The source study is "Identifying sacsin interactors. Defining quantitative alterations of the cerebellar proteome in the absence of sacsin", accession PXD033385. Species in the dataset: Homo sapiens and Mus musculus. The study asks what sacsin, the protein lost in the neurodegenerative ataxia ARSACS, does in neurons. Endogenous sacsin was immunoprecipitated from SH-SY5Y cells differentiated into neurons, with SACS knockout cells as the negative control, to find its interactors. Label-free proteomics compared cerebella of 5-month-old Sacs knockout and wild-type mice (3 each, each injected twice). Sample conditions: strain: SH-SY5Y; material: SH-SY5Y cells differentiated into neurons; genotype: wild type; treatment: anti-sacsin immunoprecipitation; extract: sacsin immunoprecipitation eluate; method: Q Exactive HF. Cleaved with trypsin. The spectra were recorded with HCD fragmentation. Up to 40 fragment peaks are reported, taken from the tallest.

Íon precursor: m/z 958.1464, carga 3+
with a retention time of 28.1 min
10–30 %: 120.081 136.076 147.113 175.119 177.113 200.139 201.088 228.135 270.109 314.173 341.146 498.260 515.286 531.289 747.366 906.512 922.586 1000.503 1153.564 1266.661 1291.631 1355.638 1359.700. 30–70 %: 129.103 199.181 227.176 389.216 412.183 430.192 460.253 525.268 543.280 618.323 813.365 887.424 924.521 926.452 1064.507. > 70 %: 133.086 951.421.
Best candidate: AGTEALPDGLSVEDILNLLGM[Oxidation]ESAANQK
Probability correct: 90%
Alternative assignments: none found
Modified residues: oxidation on M21
Calculated mass: 2871.4172 Da
Intensity explained: 69%
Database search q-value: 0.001
Source protein: Secretogranin-2 (SCG2, P13521)
Location: 422-449
Organism: Homo sapiens
Precursor neutral mass: 2871.417 Da
Order not shown by the fragments: A1-A5, P7-D14, N17-L18, G20-M21, N26-Q27
Peaks accounted for: 951.421 = y9, 525.268 = b6-H2O, 543.280 = b6, 887.424 = y9-CH4SO, 129.103 = y1-H2O, 227.176 = int IL, 412.183 = b5-H2O, 389.216 = y3, 1064.507 = y10, 430.192 = b5, 460.253 = y4, 618.323 = y6, 199.181 = int IL-CO, 228.135 = int LN, 515.286 = a6, 1000.503 = y10-CH4SO, 1355.638 = b14, 531.289 = y5, 201.088 = int EA, 747.366 = y7, 341.146 = b4-H2O, 147.113 = y1, 314.173 = int EAL, 1291.631 = y12, 270.109 = int PDG, 200.139 = int LN-CO